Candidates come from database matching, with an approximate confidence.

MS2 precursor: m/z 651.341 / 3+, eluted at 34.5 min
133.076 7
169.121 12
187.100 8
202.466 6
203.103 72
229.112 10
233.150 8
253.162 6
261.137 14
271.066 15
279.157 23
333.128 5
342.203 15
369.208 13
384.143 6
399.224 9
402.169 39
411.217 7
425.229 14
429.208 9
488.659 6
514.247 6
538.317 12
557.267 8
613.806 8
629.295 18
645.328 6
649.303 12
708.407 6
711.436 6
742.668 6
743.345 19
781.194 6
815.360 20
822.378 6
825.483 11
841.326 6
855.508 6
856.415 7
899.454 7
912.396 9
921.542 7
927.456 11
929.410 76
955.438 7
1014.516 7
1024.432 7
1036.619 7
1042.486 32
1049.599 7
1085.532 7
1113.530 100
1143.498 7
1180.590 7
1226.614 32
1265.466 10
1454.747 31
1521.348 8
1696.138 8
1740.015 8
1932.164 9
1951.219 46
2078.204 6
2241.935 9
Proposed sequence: ADIREDDNIAIIDVPVPS, 0.90
Monoisotopic mass: 1950.9898 Da
Share of listed intensity explained: 46%
Cleavages seen: 8 of 17
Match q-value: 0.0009
Source protein: Integral membrane protein 2A (ITM2A, O43736)
Neutral mass: 1951.001 Da
Annotation:
y2	203.103
y4	399.224
b7	815.360
b8	929.410
b9	1042.486
b10	1113.530
b10^2+	557.267
b11	1226.614
b11^2+	613.806
b13	1454.747
y7-H2O	708.407
b8-NH3	912.396
a10	1085.532
prec-H2O^3+	645.328
internal IID	342.203

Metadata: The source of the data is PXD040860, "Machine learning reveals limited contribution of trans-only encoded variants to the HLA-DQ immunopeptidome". Sampled organism(s): Homo sapiens. The sample: run type: fraction series; strain: IHW09063; material: HLA-homozygous B lymphoblastoid cells; medium: RPMI with 15% fetal bovine serum and sodium pyruvate; extract: HLA-DQ-bound peptides (SPVL3 antibody affinity eluate); fraction: RP-HPLC fraction 23. No digest: the peptides were measured without adding a protease. Instrument used: TripleTOF 5600.